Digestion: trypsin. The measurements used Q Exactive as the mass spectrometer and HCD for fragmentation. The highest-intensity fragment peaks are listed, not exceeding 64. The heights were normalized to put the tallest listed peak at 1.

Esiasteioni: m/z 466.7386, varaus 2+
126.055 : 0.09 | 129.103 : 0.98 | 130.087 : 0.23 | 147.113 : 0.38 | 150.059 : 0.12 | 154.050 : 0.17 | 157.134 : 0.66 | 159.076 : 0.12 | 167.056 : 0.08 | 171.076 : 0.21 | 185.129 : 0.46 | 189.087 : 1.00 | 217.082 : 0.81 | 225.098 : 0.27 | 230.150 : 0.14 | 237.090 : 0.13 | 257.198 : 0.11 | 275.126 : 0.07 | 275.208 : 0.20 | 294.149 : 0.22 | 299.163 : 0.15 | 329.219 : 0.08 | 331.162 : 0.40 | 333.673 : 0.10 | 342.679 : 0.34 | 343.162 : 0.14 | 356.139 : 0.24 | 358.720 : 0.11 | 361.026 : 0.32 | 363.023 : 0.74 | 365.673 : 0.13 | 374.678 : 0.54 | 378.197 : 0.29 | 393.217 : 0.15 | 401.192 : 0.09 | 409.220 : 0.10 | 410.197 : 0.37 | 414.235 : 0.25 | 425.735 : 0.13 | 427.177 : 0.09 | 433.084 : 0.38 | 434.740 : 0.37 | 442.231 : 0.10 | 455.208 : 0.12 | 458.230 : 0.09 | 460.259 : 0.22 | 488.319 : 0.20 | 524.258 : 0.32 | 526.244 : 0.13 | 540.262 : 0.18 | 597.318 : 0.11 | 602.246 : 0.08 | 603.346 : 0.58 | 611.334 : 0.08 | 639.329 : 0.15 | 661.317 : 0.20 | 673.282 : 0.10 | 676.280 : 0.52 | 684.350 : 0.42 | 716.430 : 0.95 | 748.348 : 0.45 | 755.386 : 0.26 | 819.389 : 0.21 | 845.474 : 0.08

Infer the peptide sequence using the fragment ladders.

Precursor neutral mass is 931.463 Da (m/z 466.7386, charge state 2+).

y series | from C-terminus | start H2O + H+ (19.018):
y1 147.113: +128.095 = K
y2 294.149: +147.036 = M(+15.99)
y3 393.217: +99.068 = V
y4 524.258: +131.041 = M
y5 661.317: +137.059 = H
y6 748.348: +87.031 = S
y7 819.389: +71.041 = A
The last y ion falls 113.08 short of MH+, which corresponds to L/I

With a proton (1.007) as the starting point, the b ladder from the N-terminus reads:
b2 185.129: +184.122 = a gap, perhaps A + L/I
b4 409.220: +224.091 = a gap, perhaps H + S
b5 540.262: +131.042 = M
b6 639.329: +99.067 = V
From the final b ion to the full peptide (MH+, water subtracted): 275.13 = a gap, perhaps F + Q, or K + M(+15.99)

The matched peptide reads LASHMVM[Oxidation]K and has a calculated mass of 931.462 Da. The masses do not tell L from I, so that choice is not read from the ladders.

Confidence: 99%
Peaks accounted for:
| m/z | ion |
|---|---|
| 129.103 | y1-H2O |
| 130.087 | y1-NH3 |
| 147.113 | y1 |
| 157.134 | a2 |
| 185.129 | b2 |
| 230.150 | y2-CH4SO |
| 294.149 | y2 |
| 299.163 | y5-CH4SO²⁺ |
| 329.219 | y3-CH4SO |
| 331.162 | y5²⁺ |
| 342.679 | y6-CH4SO²⁺ |
| 356.139 | int SHM |
| 365.673 | y6-H2O²⁺ |
| 374.678 | y6²⁺ |
| 378.197 | y7-CH4SO²⁺ |
| 393.217 | y3 |
| 401.192 | y7-H2O²⁺ |
| 409.220 | b4 |
| 410.197 | y7²⁺ |
| 427.177 | int ASHM |
| 434.740 | prec-CH4SO²⁺ |
| 455.208 | int SHMV |
| 458.230 | prec-NH3²⁺ |
| 460.259 | y4-CH4SO |
| 524.258 | y4 |
| 540.262 | b5 |
| 597.318 | y5-CH4SO |
| 611.334 | a6 |
| 639.329 | b6 |
| 661.317 | y5 |
| 684.350 | y6-CH4SO |
| 748.348 | y6 |
| 755.386 | y7-CH4SO |
| 819.389 | y7 |